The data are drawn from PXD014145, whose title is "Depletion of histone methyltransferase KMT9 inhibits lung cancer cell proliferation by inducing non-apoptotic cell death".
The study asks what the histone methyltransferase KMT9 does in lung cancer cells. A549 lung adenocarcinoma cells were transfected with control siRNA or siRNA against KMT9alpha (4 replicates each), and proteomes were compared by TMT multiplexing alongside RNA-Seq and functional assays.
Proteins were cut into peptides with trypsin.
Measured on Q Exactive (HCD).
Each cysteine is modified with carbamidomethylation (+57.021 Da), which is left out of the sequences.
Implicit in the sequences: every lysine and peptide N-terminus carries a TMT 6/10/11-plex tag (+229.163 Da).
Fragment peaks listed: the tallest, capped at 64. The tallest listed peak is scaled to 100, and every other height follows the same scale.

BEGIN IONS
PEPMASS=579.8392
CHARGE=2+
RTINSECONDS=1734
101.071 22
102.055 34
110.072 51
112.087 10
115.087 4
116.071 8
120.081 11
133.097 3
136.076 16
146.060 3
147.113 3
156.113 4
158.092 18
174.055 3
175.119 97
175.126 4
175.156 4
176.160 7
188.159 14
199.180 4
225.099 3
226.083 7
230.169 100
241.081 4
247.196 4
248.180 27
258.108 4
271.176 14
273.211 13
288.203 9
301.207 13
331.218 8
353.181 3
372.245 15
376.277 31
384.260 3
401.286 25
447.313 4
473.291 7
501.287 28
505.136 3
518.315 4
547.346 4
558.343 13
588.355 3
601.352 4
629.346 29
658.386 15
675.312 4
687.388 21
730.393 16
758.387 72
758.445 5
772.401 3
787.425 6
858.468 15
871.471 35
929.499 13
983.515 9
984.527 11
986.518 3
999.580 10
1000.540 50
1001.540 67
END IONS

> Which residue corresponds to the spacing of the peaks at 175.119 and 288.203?
The spacing comes out at 113.084. That corresponds to leucine or isoleucine (L/I), residue mass 113.084.

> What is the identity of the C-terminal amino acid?
Arginine (R)

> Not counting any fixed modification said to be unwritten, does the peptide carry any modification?
No, there is none to report.

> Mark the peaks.
* 175.119 = y1 +R
* 288.203 = y2 +I
* 401.286 = y3 +L
* 658.386 = y5 +QE
* 787.425 = y6 +E
* 858.468 = y7 +A
* 301.207 = b1 +A
* 372.245 = b2 +A
* 501.287 = b3 +E
* 629.346 = b4 +Q
* 758.387 = b5 +E
* 871.471 = b6 +L
* 158.092 = y1-NH3
* 271.176 = y2-NH3
* 384.260 = y3-NH3
* 273.211 = a1
* 473.291 = a3
* 601.352 = a4
* 730.393 = a5
* 101.071 = imm(Q)
* 102.055 = imm(E)
* 112.087 = imm(R-NH3)
* 230.169 = cleaved tag

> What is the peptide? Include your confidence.
AAEQELIR (prob. 0.99)

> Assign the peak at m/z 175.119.
It is y1 at m/z 175.119: the last residue (R), charge 1+.

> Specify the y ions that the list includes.
y1, y2, y3, y5, y6 and y7.

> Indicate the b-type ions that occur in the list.
b1, b2, b3, b4, b5 and b6.

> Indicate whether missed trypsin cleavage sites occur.
No site was missed.